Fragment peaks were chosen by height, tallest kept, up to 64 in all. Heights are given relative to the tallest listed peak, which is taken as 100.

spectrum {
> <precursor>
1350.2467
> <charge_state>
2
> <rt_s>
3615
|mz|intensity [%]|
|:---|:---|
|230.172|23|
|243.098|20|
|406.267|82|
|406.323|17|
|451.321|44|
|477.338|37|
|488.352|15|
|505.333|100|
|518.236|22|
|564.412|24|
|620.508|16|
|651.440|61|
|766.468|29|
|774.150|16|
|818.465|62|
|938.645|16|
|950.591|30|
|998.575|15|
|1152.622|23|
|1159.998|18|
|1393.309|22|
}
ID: (+304.21)-TVPTDINFANAVSDALDSLK(+304.21)
Estimated confidence: fairly high, 90%
Modifications: a TMTpro tag on the N-terminus and a TMTpro tag on K20
Molecular formula: C107[13C]14H197N25[15N]4O39
Theoretical neutral mass: 2698.4675 Da
Error: +4.2 ppm
Bond coverage: 8 of 19
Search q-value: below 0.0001
Taxon: Mus musculus
Observed mass: 2698.479 Da
Annotated peaks: 451.321 y1, 564.412 y2, 651.440 y3, 766.468 y4, 950.591 y6, 406.267 b1, 505.333 b2, 818.465 b5, 477.338 a2

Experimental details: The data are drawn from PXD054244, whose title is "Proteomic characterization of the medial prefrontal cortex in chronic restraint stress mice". Organism(s): Mus musculus. Recorded for this sample: material: medial prefrontal cortex. The proteins underwent trypsin digestion. Spectra were acquired on Orbitrap Fusion Lumos.